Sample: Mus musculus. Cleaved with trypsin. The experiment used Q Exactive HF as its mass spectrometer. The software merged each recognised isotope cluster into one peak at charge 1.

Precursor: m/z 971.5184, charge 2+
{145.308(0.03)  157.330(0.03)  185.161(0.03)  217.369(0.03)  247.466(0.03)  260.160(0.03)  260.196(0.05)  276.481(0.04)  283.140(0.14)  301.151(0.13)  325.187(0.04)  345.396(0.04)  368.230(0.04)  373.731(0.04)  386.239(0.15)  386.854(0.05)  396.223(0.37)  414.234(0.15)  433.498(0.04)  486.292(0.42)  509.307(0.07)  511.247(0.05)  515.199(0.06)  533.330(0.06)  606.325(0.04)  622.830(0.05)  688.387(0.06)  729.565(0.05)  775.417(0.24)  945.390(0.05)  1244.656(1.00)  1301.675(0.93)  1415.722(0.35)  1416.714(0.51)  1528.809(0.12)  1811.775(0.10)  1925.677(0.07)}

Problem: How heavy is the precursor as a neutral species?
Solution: 1941.022 Da; that is (m/z − 1.00728) times 2.

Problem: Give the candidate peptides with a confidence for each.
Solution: AAGTLLNGPPQFSTTPEIK
Confidence: 0.99

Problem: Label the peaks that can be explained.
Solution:
260.196: y2
283.140: b4-H2O
301.151: b4
386.239: a5
396.223: b5-H2O
414.234: b5
486.292: y4
509.307: b6-H2O
622.830: y11++
688.387: y6
775.417: y7
1244.656: y11
1301.675: y12
1415.722: y13
1416.714: y13 iso1
1528.809: y14

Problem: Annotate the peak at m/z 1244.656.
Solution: You are looking at y11 at m/z 1244.656, which corresponds to the last 11 residues (PPQFSTTPEIK), charge 1+.

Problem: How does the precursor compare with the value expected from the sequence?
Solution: Calculation gives m/z 971.5176, hence an error of +0.8 ppm.

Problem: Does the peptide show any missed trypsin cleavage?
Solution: No missed sites.

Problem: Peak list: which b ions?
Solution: b4 and b5.